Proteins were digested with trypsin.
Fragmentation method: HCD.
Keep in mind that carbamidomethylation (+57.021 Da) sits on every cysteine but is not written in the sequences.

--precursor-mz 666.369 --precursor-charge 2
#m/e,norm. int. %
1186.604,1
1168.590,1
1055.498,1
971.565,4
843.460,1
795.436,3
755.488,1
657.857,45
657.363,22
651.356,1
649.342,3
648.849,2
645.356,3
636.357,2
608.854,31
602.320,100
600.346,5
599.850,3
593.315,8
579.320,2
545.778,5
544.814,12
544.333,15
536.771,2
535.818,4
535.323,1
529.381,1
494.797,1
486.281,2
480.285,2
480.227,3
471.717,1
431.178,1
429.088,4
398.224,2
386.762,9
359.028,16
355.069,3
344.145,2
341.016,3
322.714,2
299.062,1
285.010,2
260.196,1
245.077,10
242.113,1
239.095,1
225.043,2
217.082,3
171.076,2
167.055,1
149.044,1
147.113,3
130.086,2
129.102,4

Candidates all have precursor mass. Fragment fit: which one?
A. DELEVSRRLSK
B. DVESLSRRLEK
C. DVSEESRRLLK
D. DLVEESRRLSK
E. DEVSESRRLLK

E
Totals of matched b and y ions: 5 for A, 6 for B, 9 for C, 3 for D and 13 for E.

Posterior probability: 99%
Peaks accounted for: prec-17(2+) = 657.86, y(10)(2+) = 608.85, prec-18(2+) = 657.36, y(9)(2+) = 544.33, b(2) = 245.08, y(6)(2+) = 386.76, b(10)(2+) = 593.32, y(10)-17(2+) = 600.35, y(8)-17 = 971.57, y(1)-18 = 129.10, y(9)-17(2+) = 535.82, y(1) = 147.11, y(10)-18(2+) = 599.85, b(8)(2+) = 480.23, a(2) = 217.08, b(9)(2+) = 536.77, b(3) = 344.15, y(1)-17 = 130.09, y(8)-17(2+) = 486.28, y(8)(2+) = 494.80, y(4) = 529.38, y(6)-17 = 755.49, b(9)-17 = 1055.50, y(9)-18(2+) = 535.32, b(8)-17(2+) = 471.72, b(10)-17 = 1168.59, y(2) = 260.20, b(4) = 431.18